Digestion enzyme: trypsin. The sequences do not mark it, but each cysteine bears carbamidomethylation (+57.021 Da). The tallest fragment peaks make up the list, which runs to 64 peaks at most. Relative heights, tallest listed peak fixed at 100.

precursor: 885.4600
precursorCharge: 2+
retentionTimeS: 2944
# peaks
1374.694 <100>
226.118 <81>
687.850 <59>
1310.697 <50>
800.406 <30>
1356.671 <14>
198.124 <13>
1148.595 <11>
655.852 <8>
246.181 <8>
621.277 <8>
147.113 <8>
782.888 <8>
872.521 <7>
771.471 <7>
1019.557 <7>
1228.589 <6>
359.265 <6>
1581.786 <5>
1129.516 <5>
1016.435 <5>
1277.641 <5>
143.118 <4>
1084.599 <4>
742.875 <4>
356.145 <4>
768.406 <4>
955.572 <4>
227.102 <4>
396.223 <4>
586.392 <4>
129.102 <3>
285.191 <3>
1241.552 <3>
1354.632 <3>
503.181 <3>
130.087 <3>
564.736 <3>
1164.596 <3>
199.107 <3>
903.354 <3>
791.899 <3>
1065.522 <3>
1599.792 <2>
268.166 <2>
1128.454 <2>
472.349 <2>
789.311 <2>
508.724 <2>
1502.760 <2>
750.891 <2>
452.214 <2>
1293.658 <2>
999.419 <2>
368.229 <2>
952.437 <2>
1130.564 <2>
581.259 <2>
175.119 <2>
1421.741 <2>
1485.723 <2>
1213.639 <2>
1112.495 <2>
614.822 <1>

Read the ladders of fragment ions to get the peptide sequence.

The precursor's neutral mass is 1768.905 Da, given m/z 885.4600 and charge 2+.

y series (read from the C-terminus; start 19.018, water plus a proton):
y1 147.113: +128.095 = K
y2 246.181: +99.068 = V
y3 359.265: +113.084 = L/I
y4 472.349: +113.084 = L/I
y5 586.392: +114.043 = N
y7 771.471: +185.079 = a gap (could be A + N, or G + Q, in either order)
y8 872.521: +101.050 = T
y9 1019.557: +147.036 = M(+15.99)
y10 1148.595: +129.038 = E
y11 1277.641: +129.046 = E
y12 1374.694: +97.053 = P
y13 1502.760: +128.066 = Q
What is left from the last y ion to MH+: 267.15 = an open gap

Start at 1.007 (a proton) and follow the b series from the N-terminus:
b(n) 268.166: +267.159 = an open gap
b(n) 396.223: +128.057 = Q

That gives [267.159 Da]QPEEM[Oxidation]T[185.079 Da]NLLVK; these steps do not settle the rest. Read L as L or I.

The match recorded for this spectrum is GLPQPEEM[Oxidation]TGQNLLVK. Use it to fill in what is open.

267.159 Da is GLP, whose residues add up to 267.158.
185.079 Da is GQ, whose residues add up to 185.080.
Calculated mass 1768.903 Da; observed 1768.905 Da.

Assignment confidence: 99%
Labelled peaks: 129.10 (y1-H2O) | 130.09 (y1-NH3) | 143.12 (a2) | 147.11 (y1) | 198.12 (internal PQ-CO) | 199.11 (internal PE-CO) | 226.12 (internal PQ) | 227.10 (internal PE) | 246.18 (y2) | 268.17 (b3) | 356.15 (internal PEE) | 359.27 (y3) | 368.23 (a4) | 396.22 (b4) | 452.21 (internal PQPE) | 472.35 (y4) | 503.18 (internal PEEM[Oxidation]) | 581.26 (internal PQPEE) | 586.39 (y5) | 655.85 (y12-CH4SO++) | 687.85 (y12++) | 742.88 (y13-H2O++) | 768.41 (y14-CH4SO++) | 771.47 (y7) | 791.90 (y14-NH3++) | 800.41 (y14++) | 872.52 (y8) | 1019.56 (y9) | 1084.60 (y10-CH4SO) | 1148.60 (y10) | 1213.64 (y11-CH4SO) | 1277.64 (y11) | 1310.70 (y12-CH4SO) | 1356.67 (y12-H2O) | 1374.69 (y12) | 1485.72 (y13-NH3) | 1502.76 (y13) | 1581.79 (y14-H2O) | 1599.79 (y14)